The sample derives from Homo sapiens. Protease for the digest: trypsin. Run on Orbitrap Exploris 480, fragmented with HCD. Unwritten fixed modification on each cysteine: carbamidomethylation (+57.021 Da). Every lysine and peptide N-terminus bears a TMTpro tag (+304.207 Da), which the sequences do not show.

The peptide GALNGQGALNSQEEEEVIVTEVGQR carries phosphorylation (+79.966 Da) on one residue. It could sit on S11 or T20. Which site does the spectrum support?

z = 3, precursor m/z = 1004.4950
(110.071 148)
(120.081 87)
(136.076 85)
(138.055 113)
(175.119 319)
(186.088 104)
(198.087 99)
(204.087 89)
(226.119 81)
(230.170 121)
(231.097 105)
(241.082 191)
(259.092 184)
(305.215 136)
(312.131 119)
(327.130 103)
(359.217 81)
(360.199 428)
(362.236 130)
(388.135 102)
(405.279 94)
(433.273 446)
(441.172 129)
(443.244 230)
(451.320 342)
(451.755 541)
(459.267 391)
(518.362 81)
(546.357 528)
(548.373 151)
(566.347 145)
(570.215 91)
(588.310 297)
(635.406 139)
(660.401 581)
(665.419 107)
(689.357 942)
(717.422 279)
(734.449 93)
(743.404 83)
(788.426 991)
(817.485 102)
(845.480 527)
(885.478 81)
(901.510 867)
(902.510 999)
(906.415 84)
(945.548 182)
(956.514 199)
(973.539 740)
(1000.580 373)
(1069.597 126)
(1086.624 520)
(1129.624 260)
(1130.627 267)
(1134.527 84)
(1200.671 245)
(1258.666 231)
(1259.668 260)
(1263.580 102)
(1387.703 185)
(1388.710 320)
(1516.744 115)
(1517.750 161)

It sits on S11: GALNGQGALNS[Phospho]QEEEEVIVTEVGQR. Modification at S11 explains y6 at 689.357, y7 at 788.426 and y8 at 901.510; modification at T20 does not.

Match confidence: 99%
Interpreted peaks: y1 (175.119), int(GQ) (186.088), int(TE) (231.097), int(EE-H2O) (241.082), int(EE) (259.092), intact tag (305.215), y3 (360.199), b1 (362.236), int(EEE) (388.135), a2 (405.279), b2 (433.273), y4 (459.267), a3 (518.362), b3 (546.357), y5 (588.310), b4 (660.401), y6 (689.357), b5 (717.422), y7 (788.426), a6 (817.485), b6 (845.480), b7-NH3 (885.478), y8 (901.510), b7 (902.510), y15++ (906.415), a8 (945.548), b8-NH3 (956.514), b8 (973.539), y9 (1000.580), b9-NH3 (1069.597), b9 (1086.624), y10 (1129.624), y10 isotope (1130.627), b10 (1200.671), y11 (1258.666), y11 isotope (1259.668), y12 (1387.703), y13 (1516.744), y13 isotope (1517.750)